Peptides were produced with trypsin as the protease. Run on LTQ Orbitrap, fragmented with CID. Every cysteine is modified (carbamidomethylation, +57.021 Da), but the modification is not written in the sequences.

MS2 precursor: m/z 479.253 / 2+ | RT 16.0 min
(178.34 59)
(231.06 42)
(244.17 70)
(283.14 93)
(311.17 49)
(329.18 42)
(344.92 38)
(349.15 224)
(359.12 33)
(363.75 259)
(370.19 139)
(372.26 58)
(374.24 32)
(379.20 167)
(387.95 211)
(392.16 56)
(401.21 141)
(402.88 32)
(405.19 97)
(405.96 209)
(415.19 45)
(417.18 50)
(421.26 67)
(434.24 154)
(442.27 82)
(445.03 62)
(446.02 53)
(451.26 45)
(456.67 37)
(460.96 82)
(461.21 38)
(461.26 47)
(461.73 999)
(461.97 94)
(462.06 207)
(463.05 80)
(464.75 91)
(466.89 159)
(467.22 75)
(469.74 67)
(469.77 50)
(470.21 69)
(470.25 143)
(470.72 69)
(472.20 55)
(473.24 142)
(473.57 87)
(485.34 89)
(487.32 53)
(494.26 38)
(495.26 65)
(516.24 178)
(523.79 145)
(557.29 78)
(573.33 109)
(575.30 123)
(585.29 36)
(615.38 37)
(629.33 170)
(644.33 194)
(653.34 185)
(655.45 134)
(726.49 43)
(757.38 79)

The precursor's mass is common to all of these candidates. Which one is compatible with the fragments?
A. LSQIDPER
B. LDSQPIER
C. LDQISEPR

A fits best. Totals of matched b and y ions: 8 for A, 0 for B and 2 for C.

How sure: 0.95
Peak annotations: b3-18 311.17 | b3 329.18 | y6-18^2 370.19 | y6^2 379.20 | y3 401.21 | b4 442.27 | precursor-18^2 470.25 | y4 516.24 | b5 557.29 | y5 629.33 | y6 757.38